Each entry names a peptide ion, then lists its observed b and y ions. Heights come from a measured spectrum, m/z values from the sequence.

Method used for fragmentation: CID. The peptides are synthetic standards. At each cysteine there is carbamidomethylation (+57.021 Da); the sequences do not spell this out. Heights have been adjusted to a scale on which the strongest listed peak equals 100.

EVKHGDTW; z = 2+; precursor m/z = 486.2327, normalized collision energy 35
205.097 71 y1
229.118 9 b2
247.640 1 b4 2+
276.150 4 b5 2+
306.145 100 y2
308.130 3 y5 2+
357.213 11 b3
372.177 31 y6 2+
384.188 41 b7 2+
421.172 14 y3
421.711 67 y7 2+
494.272 1 b4
551.294 7 b5
615.252 33 y5
666.321 37 b6
743.347 76 y6
767.368 45 b7
842.416 4 y7

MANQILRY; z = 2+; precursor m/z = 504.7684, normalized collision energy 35
182.081 24 y1
203.085 19 b2
317.128 10 b3
338.182 80 y2
346.708 1 y5 2+
403.730 28 y6 2+
414.231 100 b7 2+
439.248 5 y7 2+
445.186 23 b4
451.266 84 y3
558.270 32 b5
564.350 53 y4
671.354 24 b6
692.409 23 y5
806.452 58 y6
827.456 38 b7
877.489 17 y7

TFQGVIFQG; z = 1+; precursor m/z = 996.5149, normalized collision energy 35
351.166 3 y3
377.182 2 b3
464.250 10 y4
533.272 23 b5
563.319 3 y5
620.340 8 y6
646.356 53 b6
748.399 32 y7
793.424 61 b7
895.467 1 y8
921.483 100 b8

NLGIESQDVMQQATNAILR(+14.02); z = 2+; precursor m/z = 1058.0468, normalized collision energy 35
398.240 2 b4
415.303 12 y3
486.340 10 y4
527.282 9 b5
580.316 3 y10 2+
600.383 20 y5
614.314 8 b6
629.850 2 y11 2+
687.364 1 y12 2+
701.430 42 y6
742.373 11 b7
751.393 2 y13 2+
772.468 53 y7
794.909 4 y14 2+
857.400 9 b8
859.431 2 y15 2+
900.526 59 y8
915.973 12 y16 2+
944.483 34 y17 2+
956.468 18 b9
1001.025 11 y18 2+
1028.585 68 y9
1087.509 19 b10
1159.625 100 y10
1215.567 25 b11
1258.694 23 y11
1343.626 23 b12
1373.721 44 y12
1414.663 24 b13
1501.779 9 y13
1515.711 6 b14
1588.811 27 y14
1629.754 6 b15
1700.791 15 b16
1717.854 25 y15
1813.875 13 b17
1830.938 1 y16
1887.959 3 y17
1926.959 12 b18